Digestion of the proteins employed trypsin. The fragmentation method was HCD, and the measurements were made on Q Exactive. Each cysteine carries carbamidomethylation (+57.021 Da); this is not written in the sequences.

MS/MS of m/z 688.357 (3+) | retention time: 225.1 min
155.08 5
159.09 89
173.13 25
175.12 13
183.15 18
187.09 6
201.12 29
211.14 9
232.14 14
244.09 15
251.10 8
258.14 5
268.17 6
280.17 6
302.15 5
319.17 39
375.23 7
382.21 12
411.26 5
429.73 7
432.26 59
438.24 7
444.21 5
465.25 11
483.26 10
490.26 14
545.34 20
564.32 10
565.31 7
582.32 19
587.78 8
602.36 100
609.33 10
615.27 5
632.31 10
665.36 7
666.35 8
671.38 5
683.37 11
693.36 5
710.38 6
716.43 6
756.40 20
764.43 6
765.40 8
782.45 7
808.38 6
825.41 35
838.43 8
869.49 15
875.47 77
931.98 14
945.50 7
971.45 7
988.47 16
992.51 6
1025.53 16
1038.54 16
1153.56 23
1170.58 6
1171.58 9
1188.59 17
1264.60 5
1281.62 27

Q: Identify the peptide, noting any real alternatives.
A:
#1 VTPIGNTVQDYWSGLISGR (confidence 99%)

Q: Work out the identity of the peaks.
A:
159.09,imm. W
173.13,a2
175.12,y1
183.15,internal-PI-CO
201.12,b2
211.14,internal-PI
232.14,y2
244.09,internal-QD
258.14,internal-SGL
268.17,internal-PIG
280.17,b3-H2O
302.15,y3-NH3
319.17,y3
382.21,internal-PIGN
411.26,b4
429.73,y8-NH3(2+)
432.26,y4
438.24,y8(2+)
444.21,internal-TVQD
483.26,internal-PIGNT
545.34,y5
564.32,b6-H2O
582.32,b6
602.36,y6
632.31,y11-H2O(2+)
665.36,b7-H2O
666.35,b7-NH3
671.38,y7-H2O
683.37,b7
764.43,b8-H2O
782.45,b8
875.47,y8
931.98,y17(2+)
1025.53,b10
1038.54,y9
1153.56,y10
1170.58,b11-H2O
1188.59,b11
1264.60,y11-NH3
1281.62,y11

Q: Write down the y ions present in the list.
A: y1, y2, y3, y4, y5, y6, y8, y9, y10, y11 and y17.

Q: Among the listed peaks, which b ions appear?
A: b2, b4, b6, b7, b8, b10 and b11.